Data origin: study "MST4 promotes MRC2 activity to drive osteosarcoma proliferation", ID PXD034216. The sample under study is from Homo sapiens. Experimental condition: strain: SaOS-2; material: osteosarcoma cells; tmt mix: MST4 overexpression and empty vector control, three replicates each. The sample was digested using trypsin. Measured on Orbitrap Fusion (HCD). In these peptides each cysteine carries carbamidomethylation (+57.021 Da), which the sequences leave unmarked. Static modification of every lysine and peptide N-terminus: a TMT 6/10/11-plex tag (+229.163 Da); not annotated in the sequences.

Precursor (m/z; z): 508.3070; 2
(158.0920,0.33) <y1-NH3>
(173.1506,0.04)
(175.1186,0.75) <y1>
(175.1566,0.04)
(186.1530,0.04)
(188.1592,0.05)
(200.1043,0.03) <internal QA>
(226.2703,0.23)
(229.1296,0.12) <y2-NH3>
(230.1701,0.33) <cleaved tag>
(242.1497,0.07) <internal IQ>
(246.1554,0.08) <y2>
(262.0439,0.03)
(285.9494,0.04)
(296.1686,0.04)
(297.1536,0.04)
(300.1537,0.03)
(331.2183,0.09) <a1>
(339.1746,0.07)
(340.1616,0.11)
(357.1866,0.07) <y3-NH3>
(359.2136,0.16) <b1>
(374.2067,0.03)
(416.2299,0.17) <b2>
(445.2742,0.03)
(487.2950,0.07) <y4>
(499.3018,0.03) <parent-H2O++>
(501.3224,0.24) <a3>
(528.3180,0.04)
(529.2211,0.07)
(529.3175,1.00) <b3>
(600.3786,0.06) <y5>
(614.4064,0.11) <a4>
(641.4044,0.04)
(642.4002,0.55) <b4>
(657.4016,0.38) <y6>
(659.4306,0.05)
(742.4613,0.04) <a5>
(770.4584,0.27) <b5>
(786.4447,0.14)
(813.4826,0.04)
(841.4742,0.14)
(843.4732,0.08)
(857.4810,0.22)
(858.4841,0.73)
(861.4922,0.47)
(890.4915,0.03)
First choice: EGLIQAR - 0.99
PTMs: only the fixed ones
Precursor error: -3.0 ppm
Matched intensity: 63%
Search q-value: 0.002
Source protein: N-acetylgalactosaminyltransferase 7 (GALNT7, Q86SF2)
Taxon: Homo sapiens
Precursor neutral mass: 1014.599 Da
Stretches of unproven order: none